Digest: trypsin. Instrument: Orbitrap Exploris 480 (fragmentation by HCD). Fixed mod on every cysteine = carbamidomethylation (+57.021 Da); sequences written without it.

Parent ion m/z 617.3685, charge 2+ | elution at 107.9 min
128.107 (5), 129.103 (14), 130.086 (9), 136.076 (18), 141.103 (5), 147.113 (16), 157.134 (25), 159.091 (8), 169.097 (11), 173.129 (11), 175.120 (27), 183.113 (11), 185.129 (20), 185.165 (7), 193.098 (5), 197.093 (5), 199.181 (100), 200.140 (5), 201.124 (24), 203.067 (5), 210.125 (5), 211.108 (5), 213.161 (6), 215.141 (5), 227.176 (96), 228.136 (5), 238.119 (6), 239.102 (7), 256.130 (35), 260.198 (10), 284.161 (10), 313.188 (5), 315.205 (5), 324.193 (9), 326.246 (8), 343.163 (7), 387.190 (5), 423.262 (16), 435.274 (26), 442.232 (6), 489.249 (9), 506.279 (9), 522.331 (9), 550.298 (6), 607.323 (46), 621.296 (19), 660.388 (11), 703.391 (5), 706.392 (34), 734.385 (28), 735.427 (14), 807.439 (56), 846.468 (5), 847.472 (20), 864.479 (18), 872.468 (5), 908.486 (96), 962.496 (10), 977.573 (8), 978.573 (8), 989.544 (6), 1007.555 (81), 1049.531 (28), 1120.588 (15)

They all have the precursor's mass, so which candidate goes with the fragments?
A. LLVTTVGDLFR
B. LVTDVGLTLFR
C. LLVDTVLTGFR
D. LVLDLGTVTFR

Select A (LLVTTVGDLFR).

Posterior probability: 0.90
Assigned peaks: VT-CO internal = 173.129 | y1 = 175.120 | VT-H2O internal = 183.113 | LV-CO internal = 185.165 | a2 = 199.181 | VT internal = 201.124 | LV internal = 213.161 | b2 = 227.176 | b3 = 326.246 | y3 = 435.274 | y4 = 550.298 | y5 = 607.323 | y6 = 706.392 | y7 = 807.439 | y8 = 908.486 | y9-H2O = 989.544 | y9 = 1007.555